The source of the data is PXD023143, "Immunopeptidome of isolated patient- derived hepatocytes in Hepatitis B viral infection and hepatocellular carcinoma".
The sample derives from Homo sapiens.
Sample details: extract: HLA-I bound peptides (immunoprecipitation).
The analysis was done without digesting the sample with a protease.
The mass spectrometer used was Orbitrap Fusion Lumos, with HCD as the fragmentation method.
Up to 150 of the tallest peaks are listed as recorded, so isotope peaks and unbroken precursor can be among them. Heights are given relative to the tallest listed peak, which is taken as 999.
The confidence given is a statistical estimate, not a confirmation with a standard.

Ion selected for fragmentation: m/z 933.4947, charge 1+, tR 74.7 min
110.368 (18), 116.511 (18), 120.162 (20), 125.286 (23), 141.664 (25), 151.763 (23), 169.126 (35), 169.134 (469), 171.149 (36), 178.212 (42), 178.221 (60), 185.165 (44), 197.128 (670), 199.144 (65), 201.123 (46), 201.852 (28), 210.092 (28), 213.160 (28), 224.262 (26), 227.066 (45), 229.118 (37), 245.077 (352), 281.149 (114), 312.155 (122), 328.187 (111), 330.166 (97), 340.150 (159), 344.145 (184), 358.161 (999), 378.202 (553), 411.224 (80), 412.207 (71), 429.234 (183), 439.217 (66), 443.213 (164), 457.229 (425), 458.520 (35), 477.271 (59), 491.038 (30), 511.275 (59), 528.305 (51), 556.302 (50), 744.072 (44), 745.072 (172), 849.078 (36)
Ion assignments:
- 281.149: y2 +VY
- 378.202: y3 +P
- 477.271: y4 +V
- 245.077: b2 +ED
- 358.161: b3 +I
- 457.229: b4 +V
- 556.302: b5 +V
- 439.217: b4-H2O
- 330.166: a3
- 429.234: a4
- 528.305: a5
- 169.134: int(VP-CO)
- 171.149: int(VV-CO)
- 185.165: int(IV-CO)
- 197.128: int(VP)
- 199.144: int(VV)
- 201.123: int(DI-CO)
- 213.160: int(IV)
- 229.118: int(DI)
- 328.187: int(DIV)
Match: EDIVVPVY
Certainty: high
Mods: none; Elemental formula: C44H68N8O14; Calculated mass: 932.4855 Da; Bond coverage: 5 of 7; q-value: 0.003; Source protein: Ubiquitin carboxyl-terminal hydrolase 11 (USP11, P51784); Residues: 586-593; Order not shown by the fragments: E1-D2, V7-Y8